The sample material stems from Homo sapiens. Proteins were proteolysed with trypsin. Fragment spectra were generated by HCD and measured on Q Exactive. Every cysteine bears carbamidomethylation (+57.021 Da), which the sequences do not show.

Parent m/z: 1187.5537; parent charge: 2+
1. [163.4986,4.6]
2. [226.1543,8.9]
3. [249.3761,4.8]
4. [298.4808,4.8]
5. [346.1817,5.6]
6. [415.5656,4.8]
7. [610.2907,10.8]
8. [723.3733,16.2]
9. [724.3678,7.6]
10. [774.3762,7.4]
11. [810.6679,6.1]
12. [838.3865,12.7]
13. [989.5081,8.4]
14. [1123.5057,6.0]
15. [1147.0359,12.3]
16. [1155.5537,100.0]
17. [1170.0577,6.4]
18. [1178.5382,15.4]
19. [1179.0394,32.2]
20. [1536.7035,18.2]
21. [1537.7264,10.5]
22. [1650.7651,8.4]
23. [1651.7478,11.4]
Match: KP[Oxidation]GMFFNPE[Methyl]ESELDLTYGNR [less likely, 15%]; alternatively KPGM[Oxidation]FFNPE[Methyl]ESELDLTYGNR [less likely, 5%]; alternatively KPGM[Oxidation]FFNPEE[Methyl]SELDLTYGNR [less likely, 5%]; alternatively KPGM[Oxidation]FFNPEESE[Methyl]LDLTYGNR [less likely, 5%]; alternatively another sequence or form [more likely than not, 70%]
The peaks do not settle the modification site.
Peaks accounted for for the first candidate:
| m/z | ion |
|---|---|
| 346.1817 | y3 |
| 610.2907 | y5 |
| 723.3733 | y6 |
| 838.3865 | b7 |
| 1123.5057 | y19^2 |
| 1178.5382 | parent-H2O^2 |
| 1179.0394 | parent-NH3^2 |
| 1536.7035 | b13 |
| 1650.7651 | y14 |
| 1651.7478 | b14 |